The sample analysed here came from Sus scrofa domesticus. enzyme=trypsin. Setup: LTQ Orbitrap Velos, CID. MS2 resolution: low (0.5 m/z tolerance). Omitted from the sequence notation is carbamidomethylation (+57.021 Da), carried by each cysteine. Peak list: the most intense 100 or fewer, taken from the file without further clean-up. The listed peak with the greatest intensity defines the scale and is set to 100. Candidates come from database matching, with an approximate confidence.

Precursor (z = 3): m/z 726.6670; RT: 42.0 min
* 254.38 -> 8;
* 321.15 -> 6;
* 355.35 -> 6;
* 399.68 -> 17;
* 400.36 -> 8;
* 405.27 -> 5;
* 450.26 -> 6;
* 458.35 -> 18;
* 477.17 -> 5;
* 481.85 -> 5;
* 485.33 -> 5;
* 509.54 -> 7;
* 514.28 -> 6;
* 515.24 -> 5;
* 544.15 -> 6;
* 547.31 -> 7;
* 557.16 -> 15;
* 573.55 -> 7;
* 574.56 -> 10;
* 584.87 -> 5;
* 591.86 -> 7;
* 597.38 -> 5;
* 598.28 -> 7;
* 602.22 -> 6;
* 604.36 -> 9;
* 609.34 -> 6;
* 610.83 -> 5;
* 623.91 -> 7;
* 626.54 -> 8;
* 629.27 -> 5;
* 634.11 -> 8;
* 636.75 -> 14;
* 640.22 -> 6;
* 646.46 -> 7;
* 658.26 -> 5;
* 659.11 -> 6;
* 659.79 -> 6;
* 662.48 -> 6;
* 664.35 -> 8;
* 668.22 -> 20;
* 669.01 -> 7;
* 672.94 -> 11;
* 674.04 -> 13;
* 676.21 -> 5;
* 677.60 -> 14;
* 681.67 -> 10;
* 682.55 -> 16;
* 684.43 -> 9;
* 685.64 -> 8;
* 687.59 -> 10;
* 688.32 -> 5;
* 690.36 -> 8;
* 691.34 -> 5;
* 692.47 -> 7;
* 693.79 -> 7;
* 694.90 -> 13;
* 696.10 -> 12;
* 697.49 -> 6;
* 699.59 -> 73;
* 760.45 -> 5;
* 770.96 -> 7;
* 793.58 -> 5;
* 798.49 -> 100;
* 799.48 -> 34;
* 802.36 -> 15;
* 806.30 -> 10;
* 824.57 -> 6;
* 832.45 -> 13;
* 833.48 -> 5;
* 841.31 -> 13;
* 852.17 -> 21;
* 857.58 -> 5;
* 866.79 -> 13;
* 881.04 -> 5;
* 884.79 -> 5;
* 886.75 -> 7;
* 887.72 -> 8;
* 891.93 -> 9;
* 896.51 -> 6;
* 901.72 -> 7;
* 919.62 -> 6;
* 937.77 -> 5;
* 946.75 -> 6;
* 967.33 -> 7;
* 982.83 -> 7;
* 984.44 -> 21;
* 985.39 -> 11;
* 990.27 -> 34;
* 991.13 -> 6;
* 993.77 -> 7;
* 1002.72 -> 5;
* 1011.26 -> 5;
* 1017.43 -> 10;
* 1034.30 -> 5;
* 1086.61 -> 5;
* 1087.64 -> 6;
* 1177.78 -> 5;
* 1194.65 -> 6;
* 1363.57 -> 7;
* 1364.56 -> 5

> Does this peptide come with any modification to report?
Yes, namely oxidation on M9.

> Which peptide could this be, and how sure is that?
* QASCKPSQM(ox)CWPQDGLIR, 99%

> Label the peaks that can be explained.
458.35 is y4 | 798.49 is y7 | 399.68 is y7++ | 984.44 is y8 | 646.46 is y10++ | 802.36 is y13++ | 866.79 is y14++ | 990.27 is y16++ | 557.16 is b5-H2O | 852.17 is b14-H2O++ | 684.43 is y6-NH3 or y17+++ | 799.48 is y7 13C | 985.39 is y8 13C